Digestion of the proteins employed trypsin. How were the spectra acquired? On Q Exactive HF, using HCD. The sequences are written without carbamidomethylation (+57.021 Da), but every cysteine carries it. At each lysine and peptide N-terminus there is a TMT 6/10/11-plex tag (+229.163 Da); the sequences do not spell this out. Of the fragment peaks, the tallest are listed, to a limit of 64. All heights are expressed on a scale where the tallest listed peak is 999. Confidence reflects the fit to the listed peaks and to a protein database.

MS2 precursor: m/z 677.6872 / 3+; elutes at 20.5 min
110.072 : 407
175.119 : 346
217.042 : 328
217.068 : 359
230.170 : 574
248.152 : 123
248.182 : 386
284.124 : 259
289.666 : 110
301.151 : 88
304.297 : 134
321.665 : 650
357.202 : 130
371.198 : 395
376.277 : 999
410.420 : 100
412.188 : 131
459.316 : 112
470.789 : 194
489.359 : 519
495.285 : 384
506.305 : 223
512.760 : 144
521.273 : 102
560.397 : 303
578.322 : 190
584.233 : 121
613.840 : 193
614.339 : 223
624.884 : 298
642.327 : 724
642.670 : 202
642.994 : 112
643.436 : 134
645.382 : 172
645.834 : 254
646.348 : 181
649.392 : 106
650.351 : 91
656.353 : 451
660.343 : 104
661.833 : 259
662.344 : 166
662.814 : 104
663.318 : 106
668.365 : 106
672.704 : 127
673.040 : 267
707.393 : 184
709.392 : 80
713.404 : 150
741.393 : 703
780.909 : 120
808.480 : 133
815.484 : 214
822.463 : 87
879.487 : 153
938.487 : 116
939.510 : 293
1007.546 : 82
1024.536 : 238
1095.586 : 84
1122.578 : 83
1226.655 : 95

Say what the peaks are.
ion	m/z
y1	376.277
y2	489.359
y3	560.397
y5	822.463
y6	879.487
y7	1007.546
y8	1122.578
y10^2	645.834
b3	495.285
b3^2	248.152
b4	642.327
b4^2	321.665
b5	741.393
b5^2	371.198
b8^2	512.760
b11^2	662.814
y4-64	643.436
y6-64	815.484
y10-64	1226.655
a5	713.404
parent-64^3	656.353
internal PAD	284.124
internal PADQGD	584.233
H immonium	110.072
whole tag	230.170
b11^2+i	663.318

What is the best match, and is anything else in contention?
1. AGHM(ox)VPADQGDM(ox)ALK 0.99

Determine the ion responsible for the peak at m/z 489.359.
m/z 489.359 is due to y2, that is, the last 2 residues (LK), charge 1+.

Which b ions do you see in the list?
b3, b4, b5, b8 and b11.

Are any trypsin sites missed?
Count: 0.

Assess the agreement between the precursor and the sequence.
Calculated m/z: 677.6850; error: +3.3 ppm.